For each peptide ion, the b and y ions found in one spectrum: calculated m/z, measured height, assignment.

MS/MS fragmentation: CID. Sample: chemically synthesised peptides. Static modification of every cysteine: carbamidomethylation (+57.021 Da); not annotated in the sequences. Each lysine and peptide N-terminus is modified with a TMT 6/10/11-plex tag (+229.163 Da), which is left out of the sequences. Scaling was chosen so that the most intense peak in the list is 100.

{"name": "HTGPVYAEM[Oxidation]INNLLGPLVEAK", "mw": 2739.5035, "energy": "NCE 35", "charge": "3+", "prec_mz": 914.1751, "mz_array": [361.213, 367.229, 376.276, 442.745, 443.284, 447.313, 471.795, 478.264, 525.298, 528.337, 542.785, 576.355, 584.879, 616.303, 622.351, 641.900, 672.845, 675.424, 721.419, 729.866, 755.464, 786.888, 788.508, 843.430, 884.483, 885.561, 893.503, 899.972, 928.482, 942.582, 955.520, 977.009, 1010.553, 1033.551, 1055.666, 1060.087, 1083.085, 1084.562, 1108.614, 1137.124, 1147.606, 1168.750, 1183.125, 1231.598, 1282.793, 1344.682, 1396.836, 1458.725, 1685.852, 1798.936, 1855.957, 1857.035], "intensity_array": [1, 1, 9, 2, 4, 7, 2, 1, 1, 3, 5, 16, 2, 9, 3, 3, 7, 7, 9, 7, 4, 26, 6, 100, 15, 58, 27, 72, 19, 71, 6, 3, 5, 11, 35, 2, 24, 12, 2, 2, 9, 4, 6, 2, 4, 2, 3, 1, 1, 1, 1, 1], "ion": ["b5²⁺", "b1", "y1", "b6²⁺", "y6²⁺", "y2", "y7²⁺", "b7²⁺", "b3", "y8²⁺", "b8²⁺", "y3", "y9²⁺", "b9²⁺", "b4", "y10²⁺", "b10²⁺", "y4", "b5", "b11²⁺", "y12²⁺", "b12²⁺", "y5", "b13²⁺", "b6", "y6", "y14²⁺", "b14²⁺", "b15²⁺", "y7", "b7", "b16²⁺", "y16²⁺", "b17²⁺", "y8", "y17²⁺", "b18²⁺", "b8", "y18²⁺", "y19²⁺", "b19²⁺", "y9", "b20²⁺", "b9", "y10", "b10", "y11", "b11", "b13", "b14", "b15", "y15"]}

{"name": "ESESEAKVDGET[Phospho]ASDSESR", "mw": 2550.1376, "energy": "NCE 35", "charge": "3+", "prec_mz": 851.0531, "mz_array": [262.151, 359.213, 478.226, 575.287, 593.253, 610.332, 659.866, 662.319, 680.285, 717.380, 745.891, 751.322, 791.362, 810.412, 862.399, 880.899, 936.437, 979.953, 988.936, 1037.467, 1096.973, 1118.400, 1145.504, 1189.020, 1433.752], "intensity_array": [3, 2, 14, 3, 2, 7, 8, 2, 5, 100, 2, 14, 6, 13, 1, 3, 1, 4, 25, 19, 13, 15, 6, 2, 1], "ion": ["y2", "b1", "y4", "b3", "y5", "b7²⁺", "b8²⁺", "b4", "y6", "b9²⁺", "b10²⁺", "y7", "b5", "b11²⁺", "b6", "y14²⁺", "b13²⁺", "b14²⁺", "y16²⁺", "b15²⁺", "y18²⁺", "y10", "b17²⁺", "b18²⁺", "b9"]}

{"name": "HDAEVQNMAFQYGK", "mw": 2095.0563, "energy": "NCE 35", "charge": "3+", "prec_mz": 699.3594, "mz_array": [362.713, 376.276, 433.297, 436.247, 455.235, 471.766, 482.256, 512.256, 537.286, 553.293, 577.777, 594.308, 596.361, 613.295, 658.337, 682.336, 686.829, 707.871, 724.419, 750.859, 772.392, 781.404, 807.911, 832.390, 860.901, 865.424, 871.488, 909.463, 942.525, 1023.506, 1154.546, 1225.583, 1372.652], "intensity_array": [2, 59, 54, 10, 7, 5, 2, 20, 5, 5, 54, 7, 73, 73, 10, 20, 51, 7, 32, 88, 5, 7, 7, 100, 27, 5, 27, 7, 12, 2, 2, 7, 2], "ion": ["y4²⁺", "y1", "y2", "y5²⁺", "b6²⁺", "y6²⁺", "b2", "b7²⁺", "y7²⁺", "b3", "b8²⁺", "y8²⁺", "y3", "b9²⁺", "y9²⁺", "b4", "b10²⁺", "y10²⁺", "y4", "b11²⁺", "y11²⁺", "b5", "y12²⁺", "b12²⁺", "b13²⁺", "y13²⁺", "y5", "b6", "y6", "b7", "b8", "b9", "b10"]}

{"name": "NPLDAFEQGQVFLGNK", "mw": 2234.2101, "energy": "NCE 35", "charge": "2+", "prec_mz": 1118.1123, "mz_array": [344.213, 376.276, 441.266, 490.319, 546.324, 547.340, 554.350, 660.424, 669.377, 740.414, 807.493, 887.482, 906.561, 946.509, 1016.525, 1034.620, 1091.641, 1144.584, 1201.605, 1219.700, 1329.664, 1348.742, 1428.732, 1495.811, 1566.848, 1575.800, 1681.875, 1688.885, 1745.906, 1859.949, 1892.011], "intensity_array": [15, 9, 5, 4, 2, 33, 8, 20, 100, 22, 44, 19, 14, 7, 28, 6, 32, 15, 9, 21, 17, 19, 16, 16, 69, 15, 9, 11, 3, 4, 18], "ion": ["b1", "y1", "b2", "y2", "y8²⁺", "y3", "b3", "y4", "b4", "b5", "y5", "b6", "y6", "y15²⁺", "b7", "y7", "y8", "b8", "b9", "y9", "b10", "y10", "b11", "y11", "y12", "b12", "y13", "b13", "b14", "b15", "y15"]}